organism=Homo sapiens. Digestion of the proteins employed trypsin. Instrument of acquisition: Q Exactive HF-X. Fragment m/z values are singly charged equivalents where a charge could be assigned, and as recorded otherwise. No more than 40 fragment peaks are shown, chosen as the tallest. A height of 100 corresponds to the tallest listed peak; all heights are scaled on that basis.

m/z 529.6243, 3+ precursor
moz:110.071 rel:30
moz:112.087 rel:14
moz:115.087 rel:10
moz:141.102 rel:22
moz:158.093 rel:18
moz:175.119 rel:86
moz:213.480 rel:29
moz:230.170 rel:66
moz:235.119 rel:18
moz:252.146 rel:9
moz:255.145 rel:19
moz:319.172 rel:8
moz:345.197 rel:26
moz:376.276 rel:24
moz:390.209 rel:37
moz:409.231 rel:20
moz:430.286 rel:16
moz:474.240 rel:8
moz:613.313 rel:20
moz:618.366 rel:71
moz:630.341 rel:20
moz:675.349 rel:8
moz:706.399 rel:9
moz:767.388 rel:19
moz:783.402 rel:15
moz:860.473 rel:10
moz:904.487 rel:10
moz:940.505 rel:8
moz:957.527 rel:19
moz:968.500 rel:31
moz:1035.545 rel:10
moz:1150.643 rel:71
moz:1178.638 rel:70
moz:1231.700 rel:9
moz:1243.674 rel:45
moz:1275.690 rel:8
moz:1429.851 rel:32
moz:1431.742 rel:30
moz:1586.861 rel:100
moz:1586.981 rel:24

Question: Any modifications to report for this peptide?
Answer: Yes, as follows: a TMT 6/10/11-plex tag on the N-terminus.

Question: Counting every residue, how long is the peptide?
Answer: 12 residues in total.

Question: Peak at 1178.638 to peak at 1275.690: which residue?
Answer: The gap amounts to 97.052; the matching residue is proline (P) at residue mass 97.053.

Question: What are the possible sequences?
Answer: (tmt)-DERPGPSPLPHR (99%)

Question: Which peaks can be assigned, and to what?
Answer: 1586.861 = prec, 175.119 = y1, 1150.643 = a9, 1178.638 = b9, 230.170 = cleaved tag, 968.500 = b7, 110.071 = imm. H, 345.197 = b1, 409.231 = y3, 613.313 = b3-NH3, 630.341 = b3, 767.388 = b5-NH3, 957.527 = y9, 158.093 = y1-NH3, 112.087 = imm. R-NH3, 860.473 = y8, 706.399 = y6, 474.240 = b2, 1275.690 = b10, 940.505 = y9-NH3